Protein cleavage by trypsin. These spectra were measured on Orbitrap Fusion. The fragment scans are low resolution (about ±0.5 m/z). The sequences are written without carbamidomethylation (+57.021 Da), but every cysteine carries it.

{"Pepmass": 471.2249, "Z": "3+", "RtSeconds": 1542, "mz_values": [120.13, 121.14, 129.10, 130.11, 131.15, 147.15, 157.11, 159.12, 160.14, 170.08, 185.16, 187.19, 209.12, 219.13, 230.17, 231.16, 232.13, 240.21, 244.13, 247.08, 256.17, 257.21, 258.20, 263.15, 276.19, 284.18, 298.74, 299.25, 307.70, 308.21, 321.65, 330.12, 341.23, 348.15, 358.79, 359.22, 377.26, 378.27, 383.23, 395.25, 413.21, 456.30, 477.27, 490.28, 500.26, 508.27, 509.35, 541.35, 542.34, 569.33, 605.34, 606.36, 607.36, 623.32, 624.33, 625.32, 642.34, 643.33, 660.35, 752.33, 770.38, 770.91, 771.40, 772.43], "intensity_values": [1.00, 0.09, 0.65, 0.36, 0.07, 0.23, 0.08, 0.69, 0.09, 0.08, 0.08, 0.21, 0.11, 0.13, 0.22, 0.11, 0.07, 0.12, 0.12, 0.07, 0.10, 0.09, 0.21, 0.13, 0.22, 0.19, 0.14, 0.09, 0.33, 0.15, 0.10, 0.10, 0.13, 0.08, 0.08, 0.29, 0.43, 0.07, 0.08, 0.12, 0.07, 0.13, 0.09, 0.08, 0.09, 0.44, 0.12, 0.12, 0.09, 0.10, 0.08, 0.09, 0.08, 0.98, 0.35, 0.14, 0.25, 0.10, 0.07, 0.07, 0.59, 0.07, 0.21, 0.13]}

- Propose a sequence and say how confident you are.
  TKEPWFDMTEK
Conf.: near certain, 99%

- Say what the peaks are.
  y1: 147.15
y2: 276.19
y3: 377.26
y4: 508.27
y5: 623.32
y6: 770.38
b2: 230.17
b3: 359.22
b4: 456.30
b5: 642.34
b5^2: 321.65
b6^2: 395.25
y1-18: 129.10
y2-18: 258.20
y4-18: 490.28
y6-18: 752.33
b3-18: 341.23
Imm-F: 120.13
Imm-W: 159.12
y3 M+1: 378.27
y4 M+1: 509.35
y5 M+1: 624.33
b5 M+1: 643.33

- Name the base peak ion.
  The signal at m/z 120.13 is annotated Imm-F: the immonium ion of phenylalanine.